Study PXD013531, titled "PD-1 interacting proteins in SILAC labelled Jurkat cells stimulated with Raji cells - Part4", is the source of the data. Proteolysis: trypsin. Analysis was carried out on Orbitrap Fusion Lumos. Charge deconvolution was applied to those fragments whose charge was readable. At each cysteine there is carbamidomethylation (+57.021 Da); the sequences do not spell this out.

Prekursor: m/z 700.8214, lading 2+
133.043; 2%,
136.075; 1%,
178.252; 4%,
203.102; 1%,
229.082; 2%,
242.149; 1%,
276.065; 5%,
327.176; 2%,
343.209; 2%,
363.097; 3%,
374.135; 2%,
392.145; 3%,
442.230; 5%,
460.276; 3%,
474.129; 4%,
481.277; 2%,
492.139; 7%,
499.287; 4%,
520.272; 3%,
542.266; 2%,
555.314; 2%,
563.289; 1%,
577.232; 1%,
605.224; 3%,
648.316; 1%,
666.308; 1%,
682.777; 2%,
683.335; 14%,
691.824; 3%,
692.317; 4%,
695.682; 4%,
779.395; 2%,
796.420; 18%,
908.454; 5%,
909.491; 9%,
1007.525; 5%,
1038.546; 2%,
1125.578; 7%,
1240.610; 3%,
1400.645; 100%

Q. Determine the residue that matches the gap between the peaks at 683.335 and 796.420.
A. Difference 113.085, in line with leucine or isoleucine (L/I) (residue mass 113.084).

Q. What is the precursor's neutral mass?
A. The m/z less the proton mass (1.00728), all multiplied by 2, is 1399.628 Da.

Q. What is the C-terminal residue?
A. K, that is, lysine.

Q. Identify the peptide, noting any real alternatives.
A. CDSEILYNNHK(+8) 99%

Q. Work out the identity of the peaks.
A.
133.043: a1
136.075: immonium Y
276.065: b2
363.097: b3
474.129: b4-H2O
492.139: b4
520.272: y4
563.289: y9 2+
577.232: a5
605.224: b5
666.308: y5-NH3
683.335: y5
779.395: y6-NH3
796.420: y6
1038.546: y8
1125.578: y9
1240.610: y10
1400.645: parent

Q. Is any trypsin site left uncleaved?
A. No site was missed.

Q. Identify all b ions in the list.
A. b2, b3, b4 and b5.

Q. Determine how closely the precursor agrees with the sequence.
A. The mass error is +0.1 ppm, as the calculated m/z is 700.8214.